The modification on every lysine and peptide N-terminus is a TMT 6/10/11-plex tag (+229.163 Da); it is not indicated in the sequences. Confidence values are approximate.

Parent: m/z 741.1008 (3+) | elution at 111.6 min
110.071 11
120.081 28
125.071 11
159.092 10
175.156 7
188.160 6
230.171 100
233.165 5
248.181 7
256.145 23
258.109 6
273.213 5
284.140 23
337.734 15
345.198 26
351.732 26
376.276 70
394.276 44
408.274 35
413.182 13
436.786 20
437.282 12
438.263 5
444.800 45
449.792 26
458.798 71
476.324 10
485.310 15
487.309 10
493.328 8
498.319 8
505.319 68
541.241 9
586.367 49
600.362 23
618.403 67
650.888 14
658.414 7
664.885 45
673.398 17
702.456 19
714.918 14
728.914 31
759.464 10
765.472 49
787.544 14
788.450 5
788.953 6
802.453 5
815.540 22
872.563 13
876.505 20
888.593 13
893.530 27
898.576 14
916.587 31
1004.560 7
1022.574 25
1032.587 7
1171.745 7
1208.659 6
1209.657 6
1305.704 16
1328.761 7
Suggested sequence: DKLTPWEQFLEK [very strong]
Modified residues: only the fixed ones
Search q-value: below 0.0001
Measured neutral mass: 2220.281 Da
Stretches of unproven order: none
Annotation: y1 +K 376.276, y2 +E 505.319, y3 +L 618.403, y4 +F 765.472, y5 +Q 893.530, y6 +E 1022.574, y7 +W 1208.659, y8 +P 1305.704, b1 +D 345.198, b2 +K 702.456, b2^2+ 351.732, b3 +L 815.540, b3^2+ 408.274, b4 +T 916.587, b4^2+ 458.798, b6^2+ +PW 600.362, b7 +E 1328.761, b7^2+ 664.885, b8^2+ +Q 728.914, b9^2+ +F 802.453, y2-18 487.309, y5-17 876.505, y5-18^2+ 438.263, y6-18 1004.560, b4-18 898.576, b4-18^2+ 449.792, b5-18^2+ 498.319, a3 787.544, a4 888.593, internal PW-28 256.145, internal EQ 258.109, internal PW 284.140, internal PWE 413.182, internal PWEQ 541.241, imm F 120.081, imm W 159.092, cleaved tag 230.171, y7 13C 1209.657

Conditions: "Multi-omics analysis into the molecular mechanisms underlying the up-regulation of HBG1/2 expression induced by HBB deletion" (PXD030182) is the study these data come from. The sample originates from Homo sapiens. Experimental condition: strain: HUDEP2; material: cells; mixed conditions: wild type and HBB knockout. Digestion of the proteins employed trypsin. The peptide ions were fragmented by HCD; the mass spectrometer was LTQ Orbitrap.